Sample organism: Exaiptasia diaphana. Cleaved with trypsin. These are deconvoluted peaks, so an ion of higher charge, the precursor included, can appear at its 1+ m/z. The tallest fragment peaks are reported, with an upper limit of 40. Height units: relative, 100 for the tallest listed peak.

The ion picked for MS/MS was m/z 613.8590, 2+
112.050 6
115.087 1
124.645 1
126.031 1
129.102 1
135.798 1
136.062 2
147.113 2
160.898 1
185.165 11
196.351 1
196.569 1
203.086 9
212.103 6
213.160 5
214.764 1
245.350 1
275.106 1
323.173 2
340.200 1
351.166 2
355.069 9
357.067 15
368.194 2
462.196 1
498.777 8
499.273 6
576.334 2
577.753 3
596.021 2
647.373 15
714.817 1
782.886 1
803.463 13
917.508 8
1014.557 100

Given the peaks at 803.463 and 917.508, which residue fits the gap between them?
A difference of 114.045 is observed; it matches asparagine (N), residue mass 114.043.

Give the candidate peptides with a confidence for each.
IVPNGVAASTGLK (confidence 0.99)

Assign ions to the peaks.
y1-H2O: 129.102
y1: 147.113
a2: 185.165
int(PN): 212.103
b2: 213.160
int(VPNG): 368.194
y11-H2O++: 498.777
y11-NH3++: 499.273
y6: 576.334
y7: 647.373
y9: 803.463
y10: 917.508
y11: 1014.557

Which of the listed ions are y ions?
y1, y6, y7, y9, y10 and y11.

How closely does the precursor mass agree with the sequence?
Error +0.3 ppm vs. calculated m/z 613.8588.